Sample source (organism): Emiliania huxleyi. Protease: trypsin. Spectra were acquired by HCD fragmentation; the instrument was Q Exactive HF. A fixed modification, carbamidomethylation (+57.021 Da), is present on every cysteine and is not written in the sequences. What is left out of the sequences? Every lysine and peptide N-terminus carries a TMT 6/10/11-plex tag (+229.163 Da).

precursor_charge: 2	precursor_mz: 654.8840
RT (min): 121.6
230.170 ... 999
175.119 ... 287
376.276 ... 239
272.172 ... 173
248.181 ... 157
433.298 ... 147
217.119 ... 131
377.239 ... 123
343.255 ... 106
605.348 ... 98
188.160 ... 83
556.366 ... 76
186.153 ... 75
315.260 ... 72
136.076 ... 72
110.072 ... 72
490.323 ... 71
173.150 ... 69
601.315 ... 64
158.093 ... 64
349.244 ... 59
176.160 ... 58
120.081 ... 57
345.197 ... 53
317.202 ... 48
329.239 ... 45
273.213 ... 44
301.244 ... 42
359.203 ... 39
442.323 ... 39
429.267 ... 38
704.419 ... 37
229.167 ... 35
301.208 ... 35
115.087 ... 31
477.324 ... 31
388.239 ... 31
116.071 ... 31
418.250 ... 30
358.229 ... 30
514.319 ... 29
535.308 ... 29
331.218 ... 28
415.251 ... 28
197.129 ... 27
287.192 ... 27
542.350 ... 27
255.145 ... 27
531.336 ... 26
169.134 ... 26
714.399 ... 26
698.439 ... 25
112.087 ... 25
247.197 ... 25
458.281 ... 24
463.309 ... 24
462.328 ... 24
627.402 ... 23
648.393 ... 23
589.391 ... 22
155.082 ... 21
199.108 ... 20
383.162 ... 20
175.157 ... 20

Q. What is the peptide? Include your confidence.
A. FLVDGDGK
ID confidence: 99%
Other possibilities: none found

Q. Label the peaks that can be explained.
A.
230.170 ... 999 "tag ion"
175.119 ... 287 "?"
376.276 ... 239 "y1"
272.172 ... 173 "?"
248.181 ... 157 "?"
433.298 ... 147 "y2"
217.119 ... 131 "?"
377.239 ... 123 "b1"
343.255 ... 106 "?"
605.348 ... 98 "y4"
188.160 ... 83 "?"
556.366 ... 76 "?"
186.153 ... 75 "?"
315.260 ... 72 "?"
136.076 ... 72 "?"
110.072 ... 72 "?"
490.323 ... 71 "b2"
173.150 ... 69 "?"
601.315 ... 64 "?"
158.093 ... 64 "?"
349.244 ... 59 "a1"
176.160 ... 58 "?"
120.081 ... 57 "immonium F"
345.197 ... 53 "?"
317.202 ... 48 "?"
329.239 ... 45 "?"
273.213 ... 44 "?"
301.244 ... 42 "?"
359.203 ... 39 "?"
442.323 ... 39 "?"
429.267 ... 38 "?"
704.419 ... 37 "b4"
229.167 ... 35 "?"
301.208 ... 35 "?"
115.087 ... 31 "?"
477.324 ... 31 "?"
388.239 ... 31 "?"
116.071 ... 31 "?"
418.250 ... 30 "?"
358.229 ... 30 "?"
514.319 ... 29 "?"
535.308 ... 29 "?"
331.218 ... 28 "?"
415.251 ... 28 "?"
197.129 ... 27 "?"
287.192 ... 27 "?"
542.350 ... 27 "?"
255.145 ... 27 "?"
531.336 ... 26 "?"
169.134 ... 26 "?"
714.399 ... 26 "?"
698.439 ... 25 "?"
112.087 ... 25 "?"
247.197 ... 25 "?"
458.281 ... 24 "?"
463.309 ... 24 "?"
462.328 ... 24 "a2"
627.402 ... 23 "?"
648.393 ... 23 "?"
589.391 ... 22 "b3"
155.082 ... 21 "?"
199.108 ... 20 "?"
383.162 ... 20 "?"
175.157 ... 20 "?"